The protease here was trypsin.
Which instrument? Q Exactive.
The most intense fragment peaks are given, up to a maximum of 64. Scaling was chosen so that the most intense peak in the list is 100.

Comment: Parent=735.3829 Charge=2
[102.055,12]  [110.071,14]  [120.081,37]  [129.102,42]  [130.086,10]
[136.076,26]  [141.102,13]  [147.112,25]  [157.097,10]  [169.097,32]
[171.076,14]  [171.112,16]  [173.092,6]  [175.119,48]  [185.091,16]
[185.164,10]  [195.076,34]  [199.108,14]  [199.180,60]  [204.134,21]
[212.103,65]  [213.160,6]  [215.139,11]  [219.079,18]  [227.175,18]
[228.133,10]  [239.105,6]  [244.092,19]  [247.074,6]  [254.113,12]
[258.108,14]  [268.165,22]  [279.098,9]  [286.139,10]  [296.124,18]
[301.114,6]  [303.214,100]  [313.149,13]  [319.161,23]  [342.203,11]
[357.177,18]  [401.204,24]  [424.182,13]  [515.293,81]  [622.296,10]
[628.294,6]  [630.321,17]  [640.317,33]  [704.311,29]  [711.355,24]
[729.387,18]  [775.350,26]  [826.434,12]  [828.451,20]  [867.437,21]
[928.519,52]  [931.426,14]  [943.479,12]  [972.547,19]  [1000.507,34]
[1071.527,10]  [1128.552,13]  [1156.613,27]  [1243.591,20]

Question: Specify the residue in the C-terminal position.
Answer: It is arginine (R).

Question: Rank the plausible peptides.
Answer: LLDGAGDVVDPDKR
Est. probability: 99%

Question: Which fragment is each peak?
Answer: y(2) 303.214, y(4) 515.293, a(2) 199.180, y(1) 175.119, y(9) 1000.507, y(12) 1243.591, y(7) 828.451, int. DGA 244.092, b(2) 227.175, int. LDGA 357.177, y(6) 729.387, y(5) 630.321, y(11) 1128.552, y(8) 943.479, b(3) 342.203, y(12)^2 622.296, y(10) 1071.527, int. LDG 286.139, int. DGAG 301.114

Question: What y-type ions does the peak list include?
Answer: y1, y2, y4, y5, y6, y7, y8, y9, y10, y11 and y12.

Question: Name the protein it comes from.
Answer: Uncharacterized protein (PANT1444_LOCUS4615, A0A7S0E8Z7), residues 101 to 114.

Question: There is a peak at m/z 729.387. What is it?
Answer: mz=729.387; ion=y(6); description=the last 6 residues (VDPDKR), charge 1+

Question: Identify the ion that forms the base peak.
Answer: The m/z 303.214 peak is y(2), meaning the last 2 residues (KR), charge 1+.